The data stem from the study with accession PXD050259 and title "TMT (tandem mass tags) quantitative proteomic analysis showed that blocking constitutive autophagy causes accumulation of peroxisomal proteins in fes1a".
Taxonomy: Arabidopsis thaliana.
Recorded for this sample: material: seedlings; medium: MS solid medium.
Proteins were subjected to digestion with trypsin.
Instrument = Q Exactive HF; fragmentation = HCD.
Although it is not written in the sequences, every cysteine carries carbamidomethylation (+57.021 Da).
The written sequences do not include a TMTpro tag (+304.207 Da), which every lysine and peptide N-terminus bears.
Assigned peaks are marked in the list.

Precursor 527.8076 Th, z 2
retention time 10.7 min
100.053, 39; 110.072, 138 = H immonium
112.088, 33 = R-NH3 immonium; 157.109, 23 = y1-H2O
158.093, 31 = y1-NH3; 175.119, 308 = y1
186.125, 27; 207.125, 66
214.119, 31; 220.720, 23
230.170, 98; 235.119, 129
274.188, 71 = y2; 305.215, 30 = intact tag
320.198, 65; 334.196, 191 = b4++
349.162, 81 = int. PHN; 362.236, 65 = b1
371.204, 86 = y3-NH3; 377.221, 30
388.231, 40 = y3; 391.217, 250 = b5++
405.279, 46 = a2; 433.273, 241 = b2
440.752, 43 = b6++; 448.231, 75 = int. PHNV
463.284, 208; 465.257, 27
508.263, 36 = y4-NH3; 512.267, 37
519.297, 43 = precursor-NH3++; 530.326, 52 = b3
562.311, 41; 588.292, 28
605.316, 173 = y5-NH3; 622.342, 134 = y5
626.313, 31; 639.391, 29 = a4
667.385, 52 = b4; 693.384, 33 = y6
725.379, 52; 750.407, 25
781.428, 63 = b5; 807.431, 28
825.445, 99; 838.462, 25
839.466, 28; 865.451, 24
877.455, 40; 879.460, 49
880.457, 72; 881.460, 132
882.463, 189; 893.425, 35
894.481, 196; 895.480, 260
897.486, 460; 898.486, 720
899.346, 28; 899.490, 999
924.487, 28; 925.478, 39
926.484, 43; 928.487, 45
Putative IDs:
* GAPHNVR	secure, 99%
Monoisotopic mass: 1053.6004 Da | Explained intensity: 34% | Cleavages seen: 6 of 6